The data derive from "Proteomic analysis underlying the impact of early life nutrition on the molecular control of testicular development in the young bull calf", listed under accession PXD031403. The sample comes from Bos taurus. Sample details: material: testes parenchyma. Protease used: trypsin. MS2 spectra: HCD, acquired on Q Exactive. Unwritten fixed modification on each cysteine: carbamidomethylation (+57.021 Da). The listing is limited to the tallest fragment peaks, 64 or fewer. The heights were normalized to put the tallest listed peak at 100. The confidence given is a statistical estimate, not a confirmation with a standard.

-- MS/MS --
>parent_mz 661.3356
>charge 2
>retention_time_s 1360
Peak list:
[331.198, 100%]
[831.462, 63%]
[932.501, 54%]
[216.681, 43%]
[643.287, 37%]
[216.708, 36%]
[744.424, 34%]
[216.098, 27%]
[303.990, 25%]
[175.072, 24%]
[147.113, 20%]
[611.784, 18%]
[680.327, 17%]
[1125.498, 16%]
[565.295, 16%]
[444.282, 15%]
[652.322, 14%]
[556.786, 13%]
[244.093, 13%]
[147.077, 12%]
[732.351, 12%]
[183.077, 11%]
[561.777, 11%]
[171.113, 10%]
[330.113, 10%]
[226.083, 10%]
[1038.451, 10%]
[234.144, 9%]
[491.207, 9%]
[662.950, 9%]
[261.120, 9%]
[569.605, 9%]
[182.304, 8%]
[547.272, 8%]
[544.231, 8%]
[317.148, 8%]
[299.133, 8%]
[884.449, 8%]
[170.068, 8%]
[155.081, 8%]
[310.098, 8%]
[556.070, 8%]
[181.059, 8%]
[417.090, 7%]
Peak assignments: 147.11 = y1 | 234.14 = y2 | 331.20 = y3 | 444.28 = y4 | 744.42 = y7 | 831.46 = y8 | 932.50 = y9 | 175.07 = b2 | 491.21 = b5 | 565.30 = y11-H2O++ | 244.09 = b3-H2O | 147.08 = a2 | 652.32 = precursor-H2O++ | 216.10 = internal SQ | 299.13 = internal SQT-H2O | 317.15 = internal SQT
Potential peptides:
- SSSQTSTAQLPSK, high
Modified residues: none
Theoretical neutral mass: 1320.6521 Da
Source protein: CDKN2A interacting protein (CDKN2AIP, F1MTI2)
Position in protein: 565-577
Protein's organism: Bos taurus
Measured neutral mass: 1320.657 Da
Residues the ladder does not order: S3-Q4, T7-Q9